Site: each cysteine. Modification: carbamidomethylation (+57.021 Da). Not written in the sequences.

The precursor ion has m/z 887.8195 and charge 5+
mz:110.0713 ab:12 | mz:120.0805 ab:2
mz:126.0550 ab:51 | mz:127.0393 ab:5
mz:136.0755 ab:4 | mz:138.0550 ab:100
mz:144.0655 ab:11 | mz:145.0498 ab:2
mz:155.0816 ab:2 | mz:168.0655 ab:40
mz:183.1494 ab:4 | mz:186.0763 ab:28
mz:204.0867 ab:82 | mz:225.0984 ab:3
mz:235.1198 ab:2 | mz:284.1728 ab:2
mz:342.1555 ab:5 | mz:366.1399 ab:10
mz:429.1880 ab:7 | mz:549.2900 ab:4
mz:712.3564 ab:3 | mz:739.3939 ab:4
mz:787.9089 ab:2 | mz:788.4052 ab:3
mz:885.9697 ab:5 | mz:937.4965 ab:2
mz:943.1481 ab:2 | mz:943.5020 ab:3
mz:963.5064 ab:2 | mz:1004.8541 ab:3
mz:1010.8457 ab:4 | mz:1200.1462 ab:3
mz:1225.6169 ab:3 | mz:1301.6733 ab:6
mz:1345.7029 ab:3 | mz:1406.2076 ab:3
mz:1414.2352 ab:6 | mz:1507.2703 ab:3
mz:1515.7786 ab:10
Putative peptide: FGHSPLINLTGGLSHASDVVLYHQHK with an N-glycan of about 1607 Da, composition not settled, taking the precursor as the M+1 isotope peak - strong, 90%
Peak identities:
mz:110.0713 ab:12 <H immonium> | mz:120.0805 ab:2 <F immonium>
mz:126.0550 ab:51 <none> | mz:127.0393 ab:5 <none>
mz:136.0755 ab:4 <Y immonium> | mz:138.0550 ab:100 <ox HexNAc fragment>
mz:144.0655 ab:11 <ox HexNAc fragment> | mz:145.0498 ab:2 <none>
mz:155.0816 ab:2 <none> | mz:168.0655 ab:40 <ox HexNAc-2H2O>
mz:183.1494 ab:4 <none> | mz:186.0763 ab:28 <ox HexNAc-H2O>
mz:204.0867 ab:82 <ox HexNAc> | mz:225.0984 ab:3 <internal HS>
mz:235.1198 ab:2 <none> | mz:284.1728 ab:2 <y2>
mz:342.1555 ab:5 <b3> | mz:366.1399 ab:10 <ox HexHexNAc>
mz:429.1880 ab:7 <b4> | mz:549.2900 ab:4 <y4>
mz:712.3564 ab:3 <y5> | mz:739.3939 ab:4 <none>
mz:787.9089 ab:2 <none> | mz:788.4052 ab:3 <none>
mz:885.9697 ab:5 <none> | mz:937.4965 ab:2 <none>
mz:943.1481 ab:2 <Y0+++> | mz:943.5020 ab:3 <none>
mz:963.5064 ab:2 <none> | mz:1004.8541 ab:3 <none>
mz:1010.8457 ab:4 <Y1+++> | mz:1200.1462 ab:3 <y22++>
mz:1225.6169 ab:3 <y10> | mz:1301.6733 ab:6 <none>
mz:1345.7029 ab:3 <none> | mz:1406.2076 ab:3 <none>
mz:1414.2352 ab:6 <Y0++> | mz:1507.2703 ab:3 <none>
mz:1515.7786 ab:10 <Y1++>

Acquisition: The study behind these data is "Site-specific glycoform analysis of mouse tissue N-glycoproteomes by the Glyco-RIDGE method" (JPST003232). The specimen is from Mus musculus. The study maps site-specific N-glycoforms across six mouse tissues (kidney, liver, pancreas, spleen, stomach, testis) to compare glycan heterogeneity between tissues. It uses an MS1-based glycopeptide detection method (Glyco-RIDGE). Glycopeptides were desialylated and some were fractionated on reversed-phase (ODS) before LC-MS. Experimental condition: material: stomach. Proteolytic enzyme: trypsin. Acquired on LTQ Orbitrap Velos.